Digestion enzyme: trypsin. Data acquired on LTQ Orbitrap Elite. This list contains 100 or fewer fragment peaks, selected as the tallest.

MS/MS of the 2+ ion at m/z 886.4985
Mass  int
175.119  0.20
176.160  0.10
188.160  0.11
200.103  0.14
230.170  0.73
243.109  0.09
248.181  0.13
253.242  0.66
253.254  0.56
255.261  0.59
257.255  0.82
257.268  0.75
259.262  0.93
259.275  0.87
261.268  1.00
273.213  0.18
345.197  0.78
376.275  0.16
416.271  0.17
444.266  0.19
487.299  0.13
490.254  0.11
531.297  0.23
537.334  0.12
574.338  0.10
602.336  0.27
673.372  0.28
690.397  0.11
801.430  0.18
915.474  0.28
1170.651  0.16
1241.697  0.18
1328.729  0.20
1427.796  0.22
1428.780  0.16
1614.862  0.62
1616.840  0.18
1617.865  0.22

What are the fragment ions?
175.119 -> y1 +R, 487.299 -> y4 +LAQ, 1170.651 -> y11, 1241.697 -> y12 +A, 1328.729 -> y13 +S, 1427.796 -> y14 +V, 345.197 -> b1 +(tmt)-D, 444.266 -> b2 +V, 531.297 -> b3 +S, 602.336 -> b4 +A, 673.372 -> b5 +A, 801.430 -> b6 +Q, 915.474 -> b7 +N, 416.271 -> a2, 574.338 -> a4, 230.170 -> whole tag

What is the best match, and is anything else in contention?
(tmt)-DVSAAQNIGSILAQR
Reliability: very high